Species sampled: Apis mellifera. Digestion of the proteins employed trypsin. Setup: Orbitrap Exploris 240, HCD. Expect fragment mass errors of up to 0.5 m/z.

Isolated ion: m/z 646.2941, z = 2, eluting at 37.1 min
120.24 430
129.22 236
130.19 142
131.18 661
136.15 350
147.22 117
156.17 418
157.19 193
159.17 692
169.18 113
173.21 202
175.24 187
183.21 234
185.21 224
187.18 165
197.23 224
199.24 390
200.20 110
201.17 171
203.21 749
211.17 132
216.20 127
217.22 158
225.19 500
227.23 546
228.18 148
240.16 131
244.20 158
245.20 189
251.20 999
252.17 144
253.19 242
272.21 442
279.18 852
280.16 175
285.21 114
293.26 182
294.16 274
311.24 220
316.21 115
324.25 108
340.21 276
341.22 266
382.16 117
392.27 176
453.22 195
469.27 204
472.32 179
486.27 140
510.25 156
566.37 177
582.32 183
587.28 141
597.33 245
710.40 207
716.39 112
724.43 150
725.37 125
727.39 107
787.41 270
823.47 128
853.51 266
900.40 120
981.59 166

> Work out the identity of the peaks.
m/z 156.17: y1
m/z 227.23: y2
m/z 251.20: a2
m/z 279.18: b2
m/z 294.16: y5 2+
m/z 324.25: y3-NH3
m/z 341.22: y3
m/z 392.27: b3
m/z 472.32: y4
m/z 587.28: y5
m/z 716.39: y6
m/z 787.41: y7
m/z 900.40: y8

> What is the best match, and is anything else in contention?
1. FMLLAEDMNAH (99%)

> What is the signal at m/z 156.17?
Peak m/z 156.17 -> y1: the last residue (H), charge 1+.

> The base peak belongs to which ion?
The peak at m/z 251.20 comes from a2, that is, the first 2 residues (FM), charge 1+, minus CO.

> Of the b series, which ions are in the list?
b2 and b3.

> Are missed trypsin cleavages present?
Count: 0.